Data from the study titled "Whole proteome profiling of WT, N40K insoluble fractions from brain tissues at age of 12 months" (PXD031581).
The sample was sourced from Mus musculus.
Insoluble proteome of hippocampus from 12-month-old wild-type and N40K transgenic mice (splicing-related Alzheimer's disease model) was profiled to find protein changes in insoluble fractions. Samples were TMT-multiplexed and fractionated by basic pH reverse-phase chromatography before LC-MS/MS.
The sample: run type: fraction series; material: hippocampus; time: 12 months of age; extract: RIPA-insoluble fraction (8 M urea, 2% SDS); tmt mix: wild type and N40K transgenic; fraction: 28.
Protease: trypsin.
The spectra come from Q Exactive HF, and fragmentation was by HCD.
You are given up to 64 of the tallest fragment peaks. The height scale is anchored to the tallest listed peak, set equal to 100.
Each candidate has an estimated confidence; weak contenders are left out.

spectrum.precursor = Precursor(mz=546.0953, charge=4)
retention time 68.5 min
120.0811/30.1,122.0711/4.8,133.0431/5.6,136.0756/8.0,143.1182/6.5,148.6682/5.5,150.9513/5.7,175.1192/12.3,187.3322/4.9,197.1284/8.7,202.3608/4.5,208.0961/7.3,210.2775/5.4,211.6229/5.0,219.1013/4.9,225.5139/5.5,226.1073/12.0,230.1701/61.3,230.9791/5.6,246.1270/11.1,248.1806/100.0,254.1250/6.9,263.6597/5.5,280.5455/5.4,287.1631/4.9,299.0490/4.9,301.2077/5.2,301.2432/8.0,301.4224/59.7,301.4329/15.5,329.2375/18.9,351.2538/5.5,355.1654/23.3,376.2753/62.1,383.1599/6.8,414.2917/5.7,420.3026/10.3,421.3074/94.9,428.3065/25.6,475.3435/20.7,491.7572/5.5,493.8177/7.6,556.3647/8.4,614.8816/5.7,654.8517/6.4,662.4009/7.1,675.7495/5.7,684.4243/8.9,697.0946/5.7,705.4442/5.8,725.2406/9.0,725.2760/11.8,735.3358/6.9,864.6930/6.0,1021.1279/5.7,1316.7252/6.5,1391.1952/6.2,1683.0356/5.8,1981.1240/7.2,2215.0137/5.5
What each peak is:
| m/z | ion |
|---|---|
| 376.2753 | y1 +K[+229.1629] |
| 475.3435 | y2 +V |
| 493.8177 | y7++ |
| 614.8816 | y9++ +LE |
| 329.2375 | b1 +[+229.1629]-V |
| 428.3065 | b2 +V |
| 556.3647 | b3 +Q |
| 684.4243 | b4 +Q |
| 662.4009 | b10++ |
| 301.2432 | a1 |
| 230.1701 | cleaved tag |
Likeliest peptide: [+229.1629]-VVQQLRLEAGLNRVK[+229.1629]
ID confidence: firm, 99%
Other possibilities: none found
Mods: a TMT 6/10/11-plex tag on the N-terminus and a TMT 6/10/11-plex tag on K15 | Monoisotopic mass: 2180.3523 Da | Explained intensity: 28% | Measured neutral mass: 2180.352 Da